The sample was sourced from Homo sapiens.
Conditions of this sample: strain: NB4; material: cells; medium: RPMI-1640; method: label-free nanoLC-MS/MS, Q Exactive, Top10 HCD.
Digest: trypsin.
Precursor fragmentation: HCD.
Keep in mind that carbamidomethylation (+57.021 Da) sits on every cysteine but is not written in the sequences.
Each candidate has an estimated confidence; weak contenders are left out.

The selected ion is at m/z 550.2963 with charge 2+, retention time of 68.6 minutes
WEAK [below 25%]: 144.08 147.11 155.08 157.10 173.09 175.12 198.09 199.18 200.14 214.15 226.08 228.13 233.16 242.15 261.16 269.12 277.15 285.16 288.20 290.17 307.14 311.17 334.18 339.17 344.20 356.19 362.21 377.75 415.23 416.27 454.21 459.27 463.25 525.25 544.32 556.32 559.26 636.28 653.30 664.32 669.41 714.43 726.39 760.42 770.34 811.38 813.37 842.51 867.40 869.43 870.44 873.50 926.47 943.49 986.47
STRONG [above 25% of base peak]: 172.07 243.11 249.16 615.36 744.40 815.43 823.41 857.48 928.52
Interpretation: [+43.0058]-QAIEGVGNLR
Chance of being right: 99%
Other possibilities: none
Modified residues: carbamylation on the N-terminus | Calculated monoisotopic mass: 1098.5782 Da | Error: -0.1 ppm | Intensity explained: 38% | From protein: Transcription elongation factor SPT5 (SUPT5H, O00267) | Position in protein: 237-246 | Taxon: Homo sapiens | Measured neutral mass: 1098.578 Da | Stretches of unproven order: G5-V6, G7-N8
Matched peaks:
144.08	a(1)+
172.07	b(1)+
175.12	y(1)+
226.08	b(2)-NH3+
243.11	b(2)+
285.16	internal GNL
288.20	y(2)+
339.17	b(3)-NH3+
356.19	b(3)+
459.27	y(4)+
615.36	y(6)+
726.39	y(7)-H2O+
744.40	y(7)+
857.48	y(8)+
928.52	y(9)+